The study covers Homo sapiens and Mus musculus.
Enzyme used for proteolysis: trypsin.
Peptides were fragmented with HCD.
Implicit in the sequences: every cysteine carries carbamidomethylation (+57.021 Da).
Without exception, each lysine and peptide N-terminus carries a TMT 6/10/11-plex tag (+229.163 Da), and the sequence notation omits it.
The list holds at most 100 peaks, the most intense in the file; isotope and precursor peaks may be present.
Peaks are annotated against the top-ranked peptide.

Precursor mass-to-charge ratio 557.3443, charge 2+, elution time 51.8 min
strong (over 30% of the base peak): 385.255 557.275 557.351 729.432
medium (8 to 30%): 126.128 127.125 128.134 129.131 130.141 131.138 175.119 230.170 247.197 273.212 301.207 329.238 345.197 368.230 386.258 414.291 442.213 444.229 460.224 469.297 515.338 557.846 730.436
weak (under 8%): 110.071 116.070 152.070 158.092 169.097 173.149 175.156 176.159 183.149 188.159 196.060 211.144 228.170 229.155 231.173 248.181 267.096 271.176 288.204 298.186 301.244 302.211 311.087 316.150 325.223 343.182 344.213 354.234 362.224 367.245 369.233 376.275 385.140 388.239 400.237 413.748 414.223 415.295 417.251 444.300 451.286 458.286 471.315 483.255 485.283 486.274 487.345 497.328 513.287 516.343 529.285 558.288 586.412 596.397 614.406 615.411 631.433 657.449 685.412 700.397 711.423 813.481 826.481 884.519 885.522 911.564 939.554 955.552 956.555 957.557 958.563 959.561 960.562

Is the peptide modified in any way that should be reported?
Modifications to report: none.

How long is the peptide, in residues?
8 amino acid residues.

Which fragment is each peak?
y1+ +R 175.119 | y2+ +I 288.204 | y3+ +P 385.255 | y6+ +TVD 700.397 | y7+ +I 813.481 | b1+ +A 301.207 | b2+ +I 414.291 | b3+ +T 515.338 | b4+ +V 614.406 | b5+ +D 729.432 | b6+ +P 826.481 | y1-NH3+ 158.092 | y2-NH3+ 271.176 | y3-H2O+ 367.245 | y3-NH3+ 368.230 | y4-NH3+ 483.255 | b3-H2O+ 497.328 | b4-H2O+ 596.397 | b5-H2O+ 711.423 | a1+ 273.212 | a3+ 487.345 | a4+ 586.412 | PI-CO internal 183.149 | PI internal 211.144 | TVD internal 316.150 | cleaved tag 230.170 | reporter ion 126.128 | reporter ion 127.125 | reporter ion 128.134 | reporter ion 129.131 | reporter ion 130.141 | reporter ion 131.138 | cleaved tag isotope 231.173 | b1+ isotope 302.211 | y3-NH3+ isotope 369.233 | y3+ isotope 386.258 | b2+ isotope 415.295 | b3+ isotope 516.343 | b4+ isotope 615.411 | b5+ isotope 730.436

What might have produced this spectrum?
AITVDPIR (99%)

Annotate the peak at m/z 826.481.
m/z 826.481 = b6+; the first 6 residues (AITVDP), charge 1+.

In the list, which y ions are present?
y1, y2, y3, y6 and y7.

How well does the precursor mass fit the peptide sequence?
Theoretical m/z = 557.3451, thus error = -1.4 ppm.